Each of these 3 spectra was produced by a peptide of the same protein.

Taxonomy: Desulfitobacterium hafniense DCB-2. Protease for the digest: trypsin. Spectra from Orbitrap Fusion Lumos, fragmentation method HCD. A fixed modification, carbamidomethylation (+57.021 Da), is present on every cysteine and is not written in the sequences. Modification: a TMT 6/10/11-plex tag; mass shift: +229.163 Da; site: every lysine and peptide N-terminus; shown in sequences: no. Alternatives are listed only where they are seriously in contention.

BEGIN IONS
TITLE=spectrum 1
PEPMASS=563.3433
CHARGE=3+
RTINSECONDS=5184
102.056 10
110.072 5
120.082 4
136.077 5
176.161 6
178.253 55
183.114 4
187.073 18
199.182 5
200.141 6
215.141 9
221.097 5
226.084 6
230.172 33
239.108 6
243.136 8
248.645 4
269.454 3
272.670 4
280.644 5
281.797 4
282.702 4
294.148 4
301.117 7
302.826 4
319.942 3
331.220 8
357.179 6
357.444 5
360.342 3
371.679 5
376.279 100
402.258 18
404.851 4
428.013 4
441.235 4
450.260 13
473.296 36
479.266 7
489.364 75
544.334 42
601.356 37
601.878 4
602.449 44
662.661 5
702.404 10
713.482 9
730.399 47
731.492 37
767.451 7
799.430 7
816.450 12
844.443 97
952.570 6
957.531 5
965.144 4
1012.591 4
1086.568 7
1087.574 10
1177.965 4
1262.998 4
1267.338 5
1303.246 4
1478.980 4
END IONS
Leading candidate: TAAAGENIELIK
Est. probability: 0.99
Annotated peaks:
immonium E: 102.056
int(GE): 187.073
int(IE-CO): 215.141
cleaved tag: 230.172
int(IE): 243.136
int(GEN): 301.117
b1: 331.220
int(ENI): 357.179
y1: 376.279
b2: 402.258
b3: 473.296
y2: 489.364
b4: 544.334
b5: 601.356
y3: 602.449
a6: 702.404
y4-H2O: 713.482
b6: 730.399
y4: 731.492
a7: 816.450
b7: 844.443
b8: 957.531
b9: 1086.568
b9+i: 1087.574

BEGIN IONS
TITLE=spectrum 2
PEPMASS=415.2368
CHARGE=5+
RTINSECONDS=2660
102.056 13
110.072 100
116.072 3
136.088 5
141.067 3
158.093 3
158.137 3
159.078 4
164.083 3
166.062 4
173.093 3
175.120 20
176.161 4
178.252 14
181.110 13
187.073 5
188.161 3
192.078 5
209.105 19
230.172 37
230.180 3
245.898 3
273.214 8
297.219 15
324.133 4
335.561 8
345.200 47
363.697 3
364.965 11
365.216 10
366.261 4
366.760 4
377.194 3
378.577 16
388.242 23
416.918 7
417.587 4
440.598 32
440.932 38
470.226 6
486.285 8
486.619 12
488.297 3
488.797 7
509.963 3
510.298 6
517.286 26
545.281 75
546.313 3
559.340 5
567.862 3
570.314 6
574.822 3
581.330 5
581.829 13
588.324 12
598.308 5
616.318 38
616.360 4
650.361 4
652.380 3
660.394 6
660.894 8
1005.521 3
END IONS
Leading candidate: DAEAHADEDKKR
Est. probability: 0.99
Annotated peaks:
immonium E: 102.056
immonium H: 110.072
y1-NH3: 158.093
int(AD-CO): 159.078
y1: 175.120
int(AH-CO): 181.110
int(AD): 187.073
int(AH): 209.105
cleaved tag: 230.172
y3(3+): 297.219
int(HAD): 324.133
y4(3+): 335.561
b1: 345.200
b5(2+): 377.194
y5(3+): 378.577
a2: 388.242
y6(3+): 416.918
y7(3+): 440.598
y7(3+)+i: 440.932
b7(2+): 470.226
y8(3+): 486.285
y8(3+)+i: 486.619
y9(3+): 509.963
y9(3+)+i: 510.298
a3: 517.286
b3: 545.281
a4: 588.324
b4-H2O: 598.308
b4: 616.318
y6-NH3(2+): 616.360
y7(2+): 660.394
y7(2+)+i: 660.894

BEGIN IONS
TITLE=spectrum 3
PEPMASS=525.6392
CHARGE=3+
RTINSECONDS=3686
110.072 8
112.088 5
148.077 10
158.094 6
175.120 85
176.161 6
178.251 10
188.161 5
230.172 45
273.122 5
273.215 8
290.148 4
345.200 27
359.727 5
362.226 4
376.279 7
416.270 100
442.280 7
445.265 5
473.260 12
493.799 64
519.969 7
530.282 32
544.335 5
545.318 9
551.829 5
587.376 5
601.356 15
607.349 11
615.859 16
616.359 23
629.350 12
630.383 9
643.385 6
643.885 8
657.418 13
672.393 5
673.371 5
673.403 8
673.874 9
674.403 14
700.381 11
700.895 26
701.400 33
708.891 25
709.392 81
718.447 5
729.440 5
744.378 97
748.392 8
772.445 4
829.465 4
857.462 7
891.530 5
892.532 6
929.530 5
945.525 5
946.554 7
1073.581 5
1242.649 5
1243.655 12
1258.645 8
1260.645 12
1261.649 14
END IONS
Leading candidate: DQGVDLAKDR
Est. probability: 0.99
Annotated peaks:
immonium R-NH3: 112.088
y1-NH3: 158.094
y1: 175.120
cleaved tag: 230.172
y2-NH3: 273.122
y2: 290.148
b1: 345.200
y4(2+): 359.727
y5(2+): 416.270
a2: 445.265
b2: 473.260
b3: 530.282
int(AKD): 544.335
y8(2+): 551.829
a4: 601.356
y9-NH3(2+): 607.349
y9(2+): 615.859
y9(2+)+i: 616.359
b4: 629.350
y3-NH3: 630.383
b8(2+): 643.385
b8(2+)+i: 643.885
int(DLAK): 657.418
b9(2+): 700.895
b9(2+)+i: 701.400
y4: 718.447
b5: 744.378
a6: 829.465
b6: 857.462
y6-NH3: 929.530
y6: 946.554

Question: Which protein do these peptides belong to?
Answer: Chaperone protein DnaK (dnaK, B8FUN4).

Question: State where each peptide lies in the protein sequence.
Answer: DQGVDLAKDR (218-227), DAEAHADEDKKR (489-500), TAAAGENIELIK (545-556).

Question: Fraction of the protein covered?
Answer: 34 of 614 residues, which is 6%.